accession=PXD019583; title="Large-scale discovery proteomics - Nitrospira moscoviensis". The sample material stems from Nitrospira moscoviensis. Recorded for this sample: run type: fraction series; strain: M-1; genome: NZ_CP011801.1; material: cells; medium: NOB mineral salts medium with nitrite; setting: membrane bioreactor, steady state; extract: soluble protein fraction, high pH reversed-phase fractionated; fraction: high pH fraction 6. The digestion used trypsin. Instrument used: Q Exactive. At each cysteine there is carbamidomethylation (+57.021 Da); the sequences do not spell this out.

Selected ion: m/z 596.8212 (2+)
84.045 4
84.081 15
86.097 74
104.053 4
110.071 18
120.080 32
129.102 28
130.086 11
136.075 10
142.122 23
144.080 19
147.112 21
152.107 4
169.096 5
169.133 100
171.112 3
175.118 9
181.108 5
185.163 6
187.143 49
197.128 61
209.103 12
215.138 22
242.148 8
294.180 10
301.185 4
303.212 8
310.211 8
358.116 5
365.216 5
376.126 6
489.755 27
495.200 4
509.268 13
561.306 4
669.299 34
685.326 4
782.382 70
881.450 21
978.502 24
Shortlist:
  ITPVICGSAFK, 0.99
Explained intensity: 67%
Backbone bonds with an ion: 8 of 10
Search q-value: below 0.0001
Protein: Elongation factor G (fusA, A0A0K2G9I2)
Position in protein: 254-264
Protein's organism: Nitrospira moscoviensis
Stretches of unproven order: I1-T2, G7-S8
Explained peaks: 84.08 (Imm-K-NH3), 86.10 (Imm-L/I), 120.08 (Imm-F), 129.10 (y1-H2O), 130.09 (y1-NH3), 147.11 (y1), 187.14 (a2), 197.13 (b2-H2O), 215.14 (b2), 294.18 (y2), 310.21 (int(PVI)), 365.22 (y3), 376.13 (int(CGSA)), 489.76 (y9 2+), 509.27 (y5), 669.30 (y6), 782.38 (y7), 881.45 (y8), 978.50 (y9)